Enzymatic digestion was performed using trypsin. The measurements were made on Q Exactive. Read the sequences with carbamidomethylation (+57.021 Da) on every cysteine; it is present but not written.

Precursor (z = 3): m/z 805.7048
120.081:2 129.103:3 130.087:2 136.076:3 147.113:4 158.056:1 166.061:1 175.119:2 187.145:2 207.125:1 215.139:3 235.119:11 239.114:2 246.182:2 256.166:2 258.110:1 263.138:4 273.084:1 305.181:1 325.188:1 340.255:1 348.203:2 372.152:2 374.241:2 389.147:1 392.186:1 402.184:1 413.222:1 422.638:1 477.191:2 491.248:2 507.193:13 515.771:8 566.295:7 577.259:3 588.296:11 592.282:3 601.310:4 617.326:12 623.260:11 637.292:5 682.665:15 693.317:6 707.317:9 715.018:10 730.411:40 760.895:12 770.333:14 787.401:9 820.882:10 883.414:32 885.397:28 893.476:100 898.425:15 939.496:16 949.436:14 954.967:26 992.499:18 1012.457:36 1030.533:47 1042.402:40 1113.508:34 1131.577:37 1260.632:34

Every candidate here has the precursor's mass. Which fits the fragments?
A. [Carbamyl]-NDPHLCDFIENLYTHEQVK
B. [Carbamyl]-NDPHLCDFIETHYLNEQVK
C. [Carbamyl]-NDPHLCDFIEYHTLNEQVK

Answer: B ([Carbamyl]-NDPHLCDFIETHYLNEQVK). Per candidate, the matched b and y ions number 13 for A, 18 for B and 15 for C.

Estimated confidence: good, 85%
Identified fragments:
- imm(F), 120.081
- y1-H2O, 129.103
- y1-NH3, 130.087
- imm(Y), 136.076
- y1, 147.113
- b1, 158.056
- PH-CO internal, 207.125
- PH internal, 235.119
- TH internal, 239.114
- y2, 246.182
- EQ internal, 258.110
- b2, 273.084
- PHL internal, 348.203
- NEQ internal, 372.152
- y3, 374.241
- LCD internal, 389.147
- FIET internal, 491.248
- b4, 507.193
- y8^2, 515.771
- y9^2, 566.295
- y5, 617.326
- PHLCD internal, 623.260
- y16^3, 682.665
- y17^3, 715.018
- y6, 730.411
- y12^2, 760.895
- PHLCDF internal, 770.333
- y7, 893.476
- y14^2, 898.425
- y15^2, 954.967
- y8, 1030.533
- b8, 1042.402
- y9, 1131.577
- y10, 1260.632